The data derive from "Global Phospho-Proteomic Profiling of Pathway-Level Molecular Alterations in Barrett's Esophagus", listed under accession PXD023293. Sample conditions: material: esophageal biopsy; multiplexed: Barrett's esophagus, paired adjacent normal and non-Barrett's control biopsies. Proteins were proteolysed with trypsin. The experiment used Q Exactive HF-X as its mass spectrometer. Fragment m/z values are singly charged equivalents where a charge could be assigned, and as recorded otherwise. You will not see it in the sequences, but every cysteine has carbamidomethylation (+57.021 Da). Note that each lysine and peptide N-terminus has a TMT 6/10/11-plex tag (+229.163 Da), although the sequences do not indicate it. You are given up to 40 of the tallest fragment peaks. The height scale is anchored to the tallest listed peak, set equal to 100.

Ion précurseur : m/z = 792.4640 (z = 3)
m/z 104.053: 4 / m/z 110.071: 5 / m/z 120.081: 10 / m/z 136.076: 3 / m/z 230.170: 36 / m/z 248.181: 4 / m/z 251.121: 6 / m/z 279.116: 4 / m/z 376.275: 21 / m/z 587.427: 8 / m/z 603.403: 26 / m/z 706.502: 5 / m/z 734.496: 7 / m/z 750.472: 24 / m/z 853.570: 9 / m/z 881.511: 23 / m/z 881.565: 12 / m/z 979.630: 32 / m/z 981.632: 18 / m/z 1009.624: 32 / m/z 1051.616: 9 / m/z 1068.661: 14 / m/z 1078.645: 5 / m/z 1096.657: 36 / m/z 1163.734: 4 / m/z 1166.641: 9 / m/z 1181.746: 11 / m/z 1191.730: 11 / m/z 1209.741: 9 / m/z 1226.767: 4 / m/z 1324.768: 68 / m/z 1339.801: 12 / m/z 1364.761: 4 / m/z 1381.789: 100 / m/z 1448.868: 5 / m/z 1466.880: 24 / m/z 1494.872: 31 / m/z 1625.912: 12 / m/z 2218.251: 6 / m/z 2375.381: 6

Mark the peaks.
376.275  y1
603.403  y3
750.472  y4
881.511  y5
1051.616  y7
1166.641  y8
587.427  b1
734.496  b2
881.565  b3
1009.624  b4
1096.657  b5
1209.741  b6
1324.768  b7
1381.789  b8
1494.872  b9
1625.912  b10
1078.645  b5-H2O
1191.730  b6-H2O
1364.761  b8-NH3
706.502  a2
853.570  a3
981.632  a4
1068.661  a5
1181.746  a6
1466.880  a9
2375.381  prec
251.121  int. MF-CO
279.116  int. MF
104.053  imm(M)
120.081  imm(F)
230.170  whole tag

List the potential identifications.
1. KFFQSLDGIMFINK - 99%

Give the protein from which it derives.
Serine protease inhibitor Kazal-type 5 (SPINK5, Q9NQ38), residues 49 to 62.

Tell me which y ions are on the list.
y1, y3, y4, y5, y7 and y8.

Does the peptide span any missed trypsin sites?
1 altogether: after K1.

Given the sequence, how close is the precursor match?
A theoretical m/z of 792.4637 puts the error at +0.4 ppm.